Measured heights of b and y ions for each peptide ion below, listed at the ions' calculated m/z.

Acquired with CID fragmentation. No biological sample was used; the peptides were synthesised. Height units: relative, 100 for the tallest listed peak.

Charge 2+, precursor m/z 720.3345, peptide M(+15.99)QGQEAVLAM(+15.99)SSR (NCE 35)
	MZ:262.151; rel:4; annotation:y2
	MZ:276.101; rel:15; annotation:b2
	MZ:333.123; rel:3; annotation:b3
	MZ:349.183; rel:12; annotation:y3
	MZ:390.208; rel:1; annotation:y7(2+)
	MZ:461.181; rel:11; annotation:b4
	MZ:490.247; rel:3; annotation:y9(2+)
	MZ:496.218; rel:28; annotation:y4
	MZ:554.277; rel:1; annotation:y10(2+)
	MZ:567.255; rel:62; annotation:y5
	MZ:582.788; rel:5; annotation:y11(2+)
	MZ:590.224; rel:15; annotation:b5
	MZ:646.817; rel:6; annotation:y12(2+)
	MZ:661.261; rel:11; annotation:b6
	MZ:680.340; rel:100; annotation:y6
	MZ:760.329; rel:32; annotation:b7
	MZ:779.408; rel:30; annotation:y7
	MZ:850.445; rel:36; annotation:y8
	MZ:873.413; rel:22; annotation:b8
	MZ:944.451; rel:14; annotation:b9
	MZ:979.488; rel:31; annotation:y9
	MZ:1091.486; rel:13; annotation:b10
	MZ:1107.546; rel:10; annotation:y10
	MZ:1164.568; rel:39; annotation:y11
	MZ:1178.518; rel:6; annotation:b11
	MZ:1265.550; rel:3; annotation:b12
	MZ:1292.626; rel:6; annotation:y12

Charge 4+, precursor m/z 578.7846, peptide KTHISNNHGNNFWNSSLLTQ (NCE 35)
	MZ:184.108; rel:1; annotation:b3(2+)
	MZ:227.794; rel:1; annotation:b6(3+)
	MZ:230.150; rel:1; annotation:b2
	MZ:248.124; rel:12; annotation:y2
	MZ:265.808; rel:1; annotation:b7(3+)
	MZ:284.166; rel:1; annotation:b5(2+)
	MZ:311.495; rel:1; annotation:b8(3+)
	MZ:341.188; rel:1; annotation:b6(2+)
	MZ:361.208; rel:3; annotation:y3
	MZ:367.209; rel:1; annotation:b3
	MZ:368.516; rel:1; annotation:b10(3+)
	MZ:398.209; rel:1; annotation:b7(2+)
	MZ:406.531; rel:1; annotation:b11(3+)
	MZ:455.553; rel:5; annotation:b12(3+)
	MZ:466.738; rel:3; annotation:b8(2+)
	MZ:474.292; rel:5; annotation:y4
	MZ:480.293; rel:2; annotation:b4
	MZ:495.249; rel:2; annotation:b9(2+)
	MZ:552.271; rel:5; annotation:b10(2+)
	MZ:555.594; rel:41; annotation:b14(3+)
	MZ:561.324; rel:22; annotation:y5
	MZ:567.325; rel:19; annotation:b5
	MZ:584.605; rel:3; annotation:b15(3+)
	MZ:609.292; rel:12; annotation:b11(2+)
	MZ:613.615; rel:5; annotation:b16(3+)
	MZ:648.356; rel:11; annotation:y6
	MZ:651.310; rel:14; annotation:b17(3+)
	MZ:681.368; rel:4; annotation:b6
	MZ:682.826; rel:33; annotation:b12(2+)
	MZ:689.005; rel:50; annotation:b18(3+)
	MZ:722.687; rel:100; annotation:b19(3+)
	MZ:728.679; rel:8; annotation:y19(3+)
	MZ:762.399; rel:15; annotation:y7
	MZ:775.866; rel:20; annotation:b13(2+)
	MZ:795.411; rel:10; annotation:b7
	MZ:816.382; rel:1; annotation:y14(2+)
	MZ:832.887; rel:3; annotation:b14(2+)
	MZ:873.403; rel:1; annotation:y15(2+)
	MZ:876.404; rel:1; annotation:b15(2+)
	MZ:919.919; rel:1; annotation:b16(2+)
	MZ:932.470; rel:1; annotation:b8
	MZ:948.479; rel:3; annotation:y8
	MZ:973.461; rel:1; annotation:y17(2+)
	MZ:976.462; rel:13; annotation:b17(2+)
	MZ:989.491; rel:1; annotation:b9
	MZ:1033.004; rel:1; annotation:b18(2+)
	MZ:1092.515; rel:1; annotation:y19(2+)
	MZ:1095.547; rel:1; annotation:y9
	MZ:1103.534; rel:1; annotation:b10

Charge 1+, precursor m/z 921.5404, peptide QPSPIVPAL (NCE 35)
	MZ:300.192; rel:21; annotation:y3
	MZ:313.151; rel:2; annotation:b3
	MZ:399.260; rel:15; annotation:y4
	MZ:410.203; rel:1; annotation:b4
	MZ:512.344; rel:1; annotation:y5
	MZ:523.287; rel:5; annotation:b5
	MZ:609.397; rel:22; annotation:y6
	MZ:622.356; rel:100; annotation:b6
	MZ:696.429; rel:13; annotation:y7
	MZ:719.409; rel:7; annotation:b7
	MZ:790.446; rel:22; annotation:b8
	MZ:793.482; rel:3; annotation:y8

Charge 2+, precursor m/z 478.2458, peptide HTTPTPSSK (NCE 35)
	MZ:147.113; rel:13; annotation:y1
	MZ:234.145; rel:11; annotation:y2
	MZ:239.114; rel:57; annotation:b2
	MZ:260.142; rel:20; annotation:y5(2+)
	MZ:340.162; rel:7; annotation:b3
	MZ:361.677; rel:9; annotation:b7(2+)
	MZ:405.193; rel:7; annotation:b8(2+)
	MZ:409.716; rel:9; annotation:y8(2+)
	MZ:418.230; rel:9; annotation:y4
	MZ:437.214; rel:22; annotation:b4
	MZ:538.262; rel:19; annotation:b5
	MZ:616.330; rel:20; annotation:y6
	MZ:717.378; rel:100; annotation:y7
	MZ:818.425; rel:31; annotation:y8

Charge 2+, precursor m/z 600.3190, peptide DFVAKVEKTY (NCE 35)
	MZ:182.081; rel:8; annotation:y1
	MZ:263.103; rel:70; annotation:b2
	MZ:281.155; rel:1; annotation:b5(2+)
	MZ:283.129; rel:41; annotation:y2
	MZ:320.171; rel:1; annotation:y5(2+)
	MZ:362.171; rel:43; annotation:b3
	MZ:384.219; rel:6; annotation:y6(2+)
	MZ:395.211; rel:1; annotation:b7(2+)
	MZ:411.224; rel:19; annotation:y3
	MZ:419.737; rel:10; annotation:y7(2+)
	MZ:433.208; rel:22; annotation:b4
	MZ:459.258; rel:4; annotation:b8(2+)
	MZ:469.271; rel:44; annotation:y8(2+)
	MZ:509.782; rel:100; annotation:b9(2+)
	MZ:540.266; rel:18; annotation:y4
	MZ:542.805; rel:89; annotation:y9(2+)
	MZ:561.303; rel:11; annotation:b5
	MZ:639.335; rel:36; annotation:y5
	MZ:660.372; rel:38; annotation:b6
	MZ:767.430; rel:48; annotation:y6
	MZ:789.414; rel:47; annotation:b7
	MZ:838.467; rel:96; annotation:y7
	MZ:917.509; rel:95; annotation:b8
	MZ:937.535; rel:33; annotation:y8
	MZ:1018.557; rel:7; annotation:b9
	MZ:1084.604; rel:1; annotation:y9

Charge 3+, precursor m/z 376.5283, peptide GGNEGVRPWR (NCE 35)
	MZ:115.050; rel:6; annotation:b2
	MZ:175.119; rel:5; annotation:y1
	MZ:181.103; rel:1; annotation:y2(2+)
	MZ:229.093; rel:6; annotation:b3
	MZ:229.629; rel:6; annotation:y3(2+)
	MZ:307.680; rel:34; annotation:y4(2+)
	MZ:335.667; rel:4; annotation:b7(2+)
	MZ:357.214; rel:1; annotation:y5(2+)
	MZ:358.136; rel:13; annotation:b4
	MZ:361.198; rel:2; annotation:y2
	MZ:385.725; rel:100; annotation:y6(2+)
	MZ:415.157; rel:1; annotation:b5
	MZ:450.246; rel:31; annotation:y7(2+)
	MZ:458.251; rel:15; annotation:y3
	MZ:477.233; rel:1; annotation:b9(2+)
	MZ:507.267; rel:69; annotation:y8(2+)
	MZ:514.226; rel:1; annotation:b6
	MZ:535.778; rel:4; annotation:y9(2+)
	MZ:614.352; rel:1; annotation:y4
	MZ:670.327; rel:1; annotation:b7
	MZ:770.442; rel:1; annotation:y6
	MZ:899.485; rel:1; annotation:y7

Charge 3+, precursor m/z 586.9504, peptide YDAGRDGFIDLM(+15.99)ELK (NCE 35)
	MZ:195.123; rel:1; annotation:y3(2+)
	MZ:260.197; rel:2; annotation:y2
	MZ:268.641; rel:1; annotation:y4(2+)
	MZ:279.098; rel:14; annotation:b2
	MZ:282.132; rel:1; annotation:b5(2+)
	MZ:325.183; rel:1; annotation:y5(2+)
	MZ:339.646; rel:1; annotation:b6(2+)
	MZ:350.135; rel:2; annotation:b3
	MZ:368.156; rel:1; annotation:b7(2+)
	MZ:382.697; rel:3; annotation:y6(2+)
	MZ:389.239; rel:2; annotation:y3
	MZ:407.156; rel:1; annotation:b4
	MZ:439.239; rel:12; annotation:y7(2+)
	MZ:441.691; rel:10; annotation:b8(2+)
	MZ:498.233; rel:9; annotation:b9(2+)
	MZ:512.773; rel:2; annotation:y8(2+)
	MZ:536.275; rel:7; annotation:y4
	MZ:541.284; rel:1; annotation:y9(2+)
	MZ:555.746; rel:12; annotation:b10(2+)
	MZ:563.257; rel:2; annotation:b5
	MZ:612.288; rel:1; annotation:b11(2+)
	MZ:649.359; rel:9; annotation:y5
	MZ:676.848; rel:1; annotation:y11(2+)
	MZ:678.284; rel:1; annotation:b6
	MZ:685.806; rel:2; annotation:b12(2+)
	MZ:705.358; rel:16; annotation:y12(2+)
	MZ:735.306; rel:1; annotation:b7
	MZ:740.877; rel:100; annotation:y13(2+)
	MZ:750.327; rel:5; annotation:b13(2+)
	MZ:764.386; rel:35; annotation:y6
	MZ:798.390; rel:29; annotation:y14(2+)
	MZ:806.869; rel:6; annotation:b14(2+)
	MZ:877.470; rel:8; annotation:y7
	MZ:882.374; rel:13; annotation:b8
	MZ:995.458; rel:3; annotation:b9
	MZ:1024.538; rel:1; annotation:y8
	MZ:1081.560; rel:1; annotation:y9
	MZ:1110.485; rel:1; annotation:b10
	MZ:1196.587; rel:1; annotation:y10
	MZ:1223.569; rel:1; annotation:b11
	MZ:1352.688; rel:1; annotation:y11

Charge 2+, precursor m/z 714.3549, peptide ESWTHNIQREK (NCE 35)
	MZ:217.082; rel:1; annotation:b2
	MZ:276.155; rel:3; annotation:y2
	MZ:321.138; rel:1; annotation:b5(2+)
	MZ:337.203; rel:1; annotation:y5(2+)
	MZ:394.225; rel:1; annotation:y6(2+)
	MZ:403.161; rel:1; annotation:b3
	MZ:432.257; rel:20; annotation:y3
	MZ:462.754; rel:18; annotation:y7(2+)
	MZ:498.730; rel:1; annotation:b8(2+)
	MZ:504.209; rel:8; annotation:b4
	MZ:513.278; rel:27; annotation:y8(2+)
	MZ:560.315; rel:29; annotation:y4
	MZ:576.781; rel:19; annotation:b9(2+)
	MZ:606.318; rel:24; annotation:y9(2+)
	MZ:641.268; rel:84; annotation:b5
	MZ:641.302; rel:84; annotation:b10(2+)
	MZ:649.834; rel:100; annotation:y10(2+)
	MZ:673.399; rel:29; annotation:y5
	MZ:755.311; rel:12; annotation:b6
	MZ:787.442; rel:57; annotation:y6
	MZ:868.395; rel:13; annotation:b7
	MZ:924.501; rel:47; annotation:y7
	MZ:996.453; rel:9; annotation:b8
	MZ:1025.549; rel:19; annotation:y8
	MZ:1152.554; rel:6; annotation:b9
	MZ:1211.628; rel:1; annotation:y9
	MZ:1281.597; rel:6; annotation:b10
	MZ:1298.660; rel:1; annotation:y10

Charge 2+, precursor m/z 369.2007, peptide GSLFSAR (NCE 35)
	MZ:145.061; rel:8; annotation:b2
	MZ:175.119; rel:2; annotation:y1
	MZ:246.156; rel:6; annotation:y2
	MZ:258.145; rel:16; annotation:b3
	MZ:297.174; rel:67; annotation:y5(2+)
	MZ:333.188; rel:41; annotation:y3
	MZ:405.213; rel:19; annotation:b4
	MZ:480.257; rel:100; annotation:y4
	MZ:492.245; rel:4; annotation:b5
	MZ:563.282; rel:1; annotation:b6
	MZ:593.341; rel:23; annotation:y5

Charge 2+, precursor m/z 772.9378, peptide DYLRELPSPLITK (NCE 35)
	MZ:248.160; rel:13; annotation:y2
	MZ:279.098; rel:2; annotation:b2
	MZ:361.245; rel:9; annotation:y3
	MZ:378.237; rel:1; annotation:y7(2+)
	MZ:392.182; rel:1; annotation:b3
	MZ:444.235; rel:1; annotation:b7(2+)
	MZ:474.329; rel:1; annotation:y4
	MZ:487.751; rel:1; annotation:b8(2+)
	MZ:499.300; rel:1; annotation:y9(2+)
	MZ:536.277; rel:12; annotation:b9(2+)
	MZ:548.283; rel:5; annotation:b4
	MZ:571.381; rel:19; annotation:y5
	MZ:577.351; rel:2; annotation:y10(2+)
	MZ:592.819; rel:15; annotation:b10(2+)
	MZ:633.893; rel:4; annotation:y11(2+)
	MZ:649.361; rel:5; annotation:b11(2+)
	MZ:658.413; rel:5; annotation:y6
	MZ:677.325; rel:10; annotation:b5
	MZ:699.885; rel:9; annotation:b12(2+)
	MZ:715.424; rel:100; annotation:y12(2+)
	MZ:755.466; rel:31; annotation:y7
	MZ:790.409; rel:36; annotation:b6
	MZ:868.550; rel:6; annotation:y8
	MZ:887.462; rel:4; annotation:b7
	MZ:974.494; rel:36; annotation:b8
	MZ:997.593; rel:6; annotation:y9
	MZ:1071.547; rel:1; annotation:b9
	MZ:1153.694; rel:1; annotation:y10
	MZ:1184.631; rel:51; annotation:b10
	MZ:1266.778; rel:1; annotation:y11
	MZ:1297.715; rel:59; annotation:b11
	MZ:1398.763; rel:15; annotation:b12